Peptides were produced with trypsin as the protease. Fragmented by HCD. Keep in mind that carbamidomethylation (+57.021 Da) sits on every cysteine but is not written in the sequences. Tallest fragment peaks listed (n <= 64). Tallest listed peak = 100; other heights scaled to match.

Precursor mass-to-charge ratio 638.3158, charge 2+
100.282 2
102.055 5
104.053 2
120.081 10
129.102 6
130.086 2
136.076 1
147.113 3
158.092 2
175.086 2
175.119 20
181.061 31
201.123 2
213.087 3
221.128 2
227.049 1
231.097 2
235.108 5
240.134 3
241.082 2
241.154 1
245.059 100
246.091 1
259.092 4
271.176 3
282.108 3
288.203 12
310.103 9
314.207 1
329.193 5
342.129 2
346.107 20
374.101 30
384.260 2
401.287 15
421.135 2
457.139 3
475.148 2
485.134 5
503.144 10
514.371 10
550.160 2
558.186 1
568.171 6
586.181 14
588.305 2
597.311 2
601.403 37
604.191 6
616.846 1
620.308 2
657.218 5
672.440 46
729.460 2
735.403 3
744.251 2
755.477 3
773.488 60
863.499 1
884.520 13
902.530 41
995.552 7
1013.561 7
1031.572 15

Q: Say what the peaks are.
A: 175.119 = y(1), 288.203 = y(2), 401.287 = y(3), 514.371 = y(4), 601.403 = y(5), 672.440 = y(6), 773.488 = y(7), 902.530 = y(8), 1031.572 = y(9), 245.059 = b(2), 374.101 = b(3), 503.144 = b(4), 604.191 = b(5), 158.092 = y(1)-NH3, 271.176 = y(2)-NH3, 384.260 = y(3)-NH3, 755.477 = y(7)-H2O, 884.520 = y(8)-H2O, 1013.561 = y(9)-H2O, 181.061 = b(2)-CH4SO, 227.049 = b(2)-H2O, 310.103 = b(3)-CH4SO, 485.134 = b(4)-H2O, 586.181 = b(5)-H2O, 657.218 = b(6)-H2O, 744.251 = b(7)-H2O, 346.107 = a(3), 475.148 = a(4), 201.123 = internal-SL, 213.087 = internal-ET-H2O, 231.097 = internal-ET, 241.082 = internal-EE-H2O, 259.092 = internal-EE, 314.207 = internal-SLL, 102.055 = imm(E), 104.053 = imm(M)

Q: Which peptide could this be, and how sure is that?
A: M(ox)N(-nh3)EETASLLLR (prob. 90%)

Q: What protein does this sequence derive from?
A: Carboxylesterase 1C (Ces1c, P23953), residues 360 to 370 (other genes whose proteins hold it: 1).

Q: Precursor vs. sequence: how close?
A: From the calculated m/z, 638.3161, an error of -0.5 ppm follows.

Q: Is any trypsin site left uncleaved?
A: None.

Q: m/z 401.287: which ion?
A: The m/z 401.287 peak is y(3), meaning the last 3 residues (LLR), charge 1+.